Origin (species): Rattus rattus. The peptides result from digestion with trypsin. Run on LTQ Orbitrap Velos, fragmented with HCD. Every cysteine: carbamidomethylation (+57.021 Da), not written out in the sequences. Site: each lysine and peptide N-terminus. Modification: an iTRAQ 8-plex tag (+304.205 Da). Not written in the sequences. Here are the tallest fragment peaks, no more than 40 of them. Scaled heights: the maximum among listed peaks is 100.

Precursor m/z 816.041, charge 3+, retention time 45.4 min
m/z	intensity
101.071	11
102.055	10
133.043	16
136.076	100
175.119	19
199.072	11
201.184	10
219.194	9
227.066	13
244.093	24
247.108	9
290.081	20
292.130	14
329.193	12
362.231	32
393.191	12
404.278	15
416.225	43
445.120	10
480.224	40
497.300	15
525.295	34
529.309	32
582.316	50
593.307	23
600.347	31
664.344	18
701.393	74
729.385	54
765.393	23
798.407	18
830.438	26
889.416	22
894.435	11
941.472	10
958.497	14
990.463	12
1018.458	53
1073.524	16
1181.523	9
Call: GYGFCEYQDQETALSAM[+15.9949]R
Estimated confidence: fairly confident
Formula: C97[13C]7H156N27[15N]O36S2; Cleavages seen: 14 of 17; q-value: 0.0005; Neutral mass: 2445.101 Da; Order not shown by the fragments: Q8-Q10, A16-M17
Labelled peaks: 175.119 (y(1)) | 393.191 (y(3)) | 480.224 (y(4)) | 593.307 (y(5)) | 664.344 (y(6)) | 765.393 (y(7)) | 894.435 (y(8)) | 362.231 (b(1)) | 525.295 (b(2)) | 582.316 (b(3)) | 729.385 (b(4)) | 889.416 (b(5)) | 1018.458 (b(6)) | 1181.523 (b(7)) | 329.193 (y(3)-CH4SO) | 416.225 (y(4)-CH4SO) | 529.309 (y(5)-CH4SO) | 600.347 (y(6)-CH4SO) | 830.438 (y(8)-CH4SO) | 958.497 (y(9)-CH4SO) | 1073.524 (y(10)-CH4SO) | 497.300 (a(2)) | 701.393 (a(4)) | 990.463 (a(6)) | 244.093 (int(QD)) | 290.081 (int(CE)) | 292.130 (int(YQ)) | 101.071 (immonium Q) | 102.055 (immonium E) | 133.043 (immonium C(cam)) | 136.076 (immonium Y)